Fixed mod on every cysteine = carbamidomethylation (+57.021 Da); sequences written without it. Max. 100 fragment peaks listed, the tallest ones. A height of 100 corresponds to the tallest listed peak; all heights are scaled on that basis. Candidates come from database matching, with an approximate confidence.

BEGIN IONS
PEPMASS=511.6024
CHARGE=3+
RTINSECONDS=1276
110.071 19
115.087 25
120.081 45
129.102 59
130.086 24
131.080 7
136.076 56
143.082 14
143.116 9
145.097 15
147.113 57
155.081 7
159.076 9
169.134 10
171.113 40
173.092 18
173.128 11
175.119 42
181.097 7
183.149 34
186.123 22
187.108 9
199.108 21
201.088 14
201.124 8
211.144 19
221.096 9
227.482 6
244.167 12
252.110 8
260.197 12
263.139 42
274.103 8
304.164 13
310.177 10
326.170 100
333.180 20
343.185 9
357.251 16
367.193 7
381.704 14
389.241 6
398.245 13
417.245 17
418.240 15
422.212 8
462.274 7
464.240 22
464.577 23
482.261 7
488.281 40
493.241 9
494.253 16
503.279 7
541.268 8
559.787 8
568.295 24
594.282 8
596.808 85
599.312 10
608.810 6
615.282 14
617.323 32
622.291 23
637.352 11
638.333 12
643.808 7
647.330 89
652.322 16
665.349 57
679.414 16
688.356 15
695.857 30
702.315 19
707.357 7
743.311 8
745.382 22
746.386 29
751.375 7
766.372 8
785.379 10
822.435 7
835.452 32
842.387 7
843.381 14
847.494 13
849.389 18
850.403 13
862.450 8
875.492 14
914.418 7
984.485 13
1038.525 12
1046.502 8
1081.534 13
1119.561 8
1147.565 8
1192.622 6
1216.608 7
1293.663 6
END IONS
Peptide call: AAPTGPPRPFSSGYK
Conf.: very strong, 99%
PTMs: none
Matched intensity: 34%
Bond coverage: 10 of 14
Organism: Bos taurus
Order not fixed by the main ion series: P7-R8, P9-F10
Peak assignments:
- 115.087: a2
- 120.081: F immonium
- 129.102: y1-18
- 130.086: y1-17
- 136.076: Y immonium
- 143.082: b2
- 147.113: y1
- 310.177: y2
- 367.193: y3
- 464.240: y13(3+)
- 464.577: y13(3+)+i
- 541.268: y5
- 559.787: y10-17(2+)
- 568.295: y10(2+)
- 596.808: y11(2+)
- 638.333: y12-18(2+)
- 647.330: y12(2+)
- 695.857: y13(2+)
- 785.379: y7
- 1038.525: y9
- 1192.622: y11
- 1293.663: y12

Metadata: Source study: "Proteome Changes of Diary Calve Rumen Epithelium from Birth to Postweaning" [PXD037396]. Source species: Bos taurus. Conditions of this sample: strain: Holstein; material: rumen epithelium. Enzymatic digestion was performed using trypsin. Instrument used: Q Exactive HF. Fragmentation used: HCD.